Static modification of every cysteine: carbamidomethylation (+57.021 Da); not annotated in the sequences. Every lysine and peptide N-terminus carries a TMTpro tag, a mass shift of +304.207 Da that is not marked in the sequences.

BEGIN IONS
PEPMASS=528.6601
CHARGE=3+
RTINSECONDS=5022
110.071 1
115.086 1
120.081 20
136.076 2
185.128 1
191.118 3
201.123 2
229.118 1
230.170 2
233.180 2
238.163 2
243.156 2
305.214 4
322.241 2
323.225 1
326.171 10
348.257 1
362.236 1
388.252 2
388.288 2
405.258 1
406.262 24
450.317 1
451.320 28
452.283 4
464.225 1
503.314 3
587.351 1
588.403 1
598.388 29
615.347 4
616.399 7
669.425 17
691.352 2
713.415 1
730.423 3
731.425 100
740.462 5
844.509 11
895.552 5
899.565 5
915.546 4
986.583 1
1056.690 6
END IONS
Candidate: TPLDLAAFK
Match confidence: 0.99
Mass error: +0.3 ppm
Matched intensity: 82%
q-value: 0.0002
Neutral mass: 1582.958 Da
Residues the ladder does not order: none
Annotated peaks: immonium F (120.081), LA internal (185.128), LD-CO internal (201.123), LD internal (229.118), cleaved tag (305.214), PLD internal (326.171), b_1 (406.262), y_1 (451.320), b_2 (503.314), a_3 (588.403), y_2 (598.388), b_3 (616.399), y_3 (669.425), b_4-H2O (713.415), b_4 (731.425), y_4 (740.462), b_5 (844.509), b_6 (915.546), b_7 (986.583)

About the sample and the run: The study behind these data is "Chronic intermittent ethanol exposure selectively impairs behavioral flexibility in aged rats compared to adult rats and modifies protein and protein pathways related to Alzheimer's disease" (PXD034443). The sample comes from Rattus norvegicus. Sample conditions: material: hippocampus; time: aged (70 weeks old at start); tmt mix: ethanol gavage and water gavage rats; fraction: 14. Proteolytic enzyme: trypsin. What were the spectra measured on? Q Exactive HF.